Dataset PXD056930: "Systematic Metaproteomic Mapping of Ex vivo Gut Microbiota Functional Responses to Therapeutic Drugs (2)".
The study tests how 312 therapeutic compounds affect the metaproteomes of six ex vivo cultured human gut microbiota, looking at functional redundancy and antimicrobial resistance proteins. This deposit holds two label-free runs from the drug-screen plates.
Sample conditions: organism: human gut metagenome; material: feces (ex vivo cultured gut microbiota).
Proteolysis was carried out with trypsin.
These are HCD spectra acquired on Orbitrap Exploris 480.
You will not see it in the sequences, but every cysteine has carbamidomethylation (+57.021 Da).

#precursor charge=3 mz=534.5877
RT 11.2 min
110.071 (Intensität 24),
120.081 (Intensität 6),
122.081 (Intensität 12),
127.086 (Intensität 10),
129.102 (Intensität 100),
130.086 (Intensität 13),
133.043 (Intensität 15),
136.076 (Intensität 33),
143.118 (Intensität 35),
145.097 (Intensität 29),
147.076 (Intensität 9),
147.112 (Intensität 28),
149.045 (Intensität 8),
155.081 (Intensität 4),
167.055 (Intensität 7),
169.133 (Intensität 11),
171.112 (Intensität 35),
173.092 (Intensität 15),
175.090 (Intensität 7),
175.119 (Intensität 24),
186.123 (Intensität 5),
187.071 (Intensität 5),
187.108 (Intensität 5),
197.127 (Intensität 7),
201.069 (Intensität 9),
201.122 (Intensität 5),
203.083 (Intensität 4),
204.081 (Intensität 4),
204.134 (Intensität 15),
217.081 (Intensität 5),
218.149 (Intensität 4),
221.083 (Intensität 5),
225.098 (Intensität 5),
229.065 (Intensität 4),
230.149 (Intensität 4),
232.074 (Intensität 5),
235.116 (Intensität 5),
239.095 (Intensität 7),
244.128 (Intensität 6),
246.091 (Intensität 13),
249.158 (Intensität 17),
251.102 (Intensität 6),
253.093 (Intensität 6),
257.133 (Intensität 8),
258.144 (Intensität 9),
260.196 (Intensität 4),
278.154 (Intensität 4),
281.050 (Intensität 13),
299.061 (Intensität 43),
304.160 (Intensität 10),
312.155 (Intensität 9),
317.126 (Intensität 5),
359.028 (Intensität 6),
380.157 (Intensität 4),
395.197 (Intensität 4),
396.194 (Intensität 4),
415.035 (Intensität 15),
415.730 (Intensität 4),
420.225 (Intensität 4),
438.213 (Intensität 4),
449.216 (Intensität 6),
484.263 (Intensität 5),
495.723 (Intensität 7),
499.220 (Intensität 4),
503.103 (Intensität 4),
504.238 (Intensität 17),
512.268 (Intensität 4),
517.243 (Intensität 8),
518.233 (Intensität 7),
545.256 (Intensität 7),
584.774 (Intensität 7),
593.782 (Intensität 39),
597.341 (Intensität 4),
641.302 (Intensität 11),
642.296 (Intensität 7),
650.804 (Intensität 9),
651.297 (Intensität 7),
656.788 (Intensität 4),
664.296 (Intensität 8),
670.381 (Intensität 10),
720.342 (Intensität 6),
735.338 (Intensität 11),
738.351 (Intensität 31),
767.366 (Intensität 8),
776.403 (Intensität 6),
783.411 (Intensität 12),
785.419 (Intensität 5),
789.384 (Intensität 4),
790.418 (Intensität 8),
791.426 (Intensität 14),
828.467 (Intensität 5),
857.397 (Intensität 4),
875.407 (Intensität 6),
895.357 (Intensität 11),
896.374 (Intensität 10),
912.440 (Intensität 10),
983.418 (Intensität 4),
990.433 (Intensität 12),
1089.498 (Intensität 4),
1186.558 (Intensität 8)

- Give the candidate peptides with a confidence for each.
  {"VAMNPVDHPHGGGEGK": "99%"}

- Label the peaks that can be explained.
  110.071: immonium H, 129.102: y1-H2O+, 130.086: y1-NH3+, 143.118: a2+, 147.112: y1+, 171.112: b2+, 186.123: y2-H2O+, 187.108: y2-NH3+, 204.134: y2+, 312.155: internal-PVD, 317.126: internal-AMN, 438.213: y9++, 449.216: internal-PVDH, 495.723: y10++, 504.238: y6+, 545.256: y11++, 584.774: y12-H2O++, 593.782: y12++, 641.302: y7+, 642.296: y13-NH3++, 650.804: y13++, 720.342: y8-H2O+, 738.351: y8+, 857.397: y9-H2O+, 875.407: y9+, 990.433: y10+, 1089.498: y11+, 1186.558: y12+

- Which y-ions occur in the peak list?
  y1, y2, y6, y7, y8, y9, y10, y11, y12 and y13.

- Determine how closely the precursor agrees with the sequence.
  The error is -0.2 ppm, given a calculated m/z of 534.5878.

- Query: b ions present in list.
  b2.

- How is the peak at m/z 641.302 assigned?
  The ion at m/z 641.302 is y7+, corresponding to the last 7 residues (HGGGEGK), charge 1+.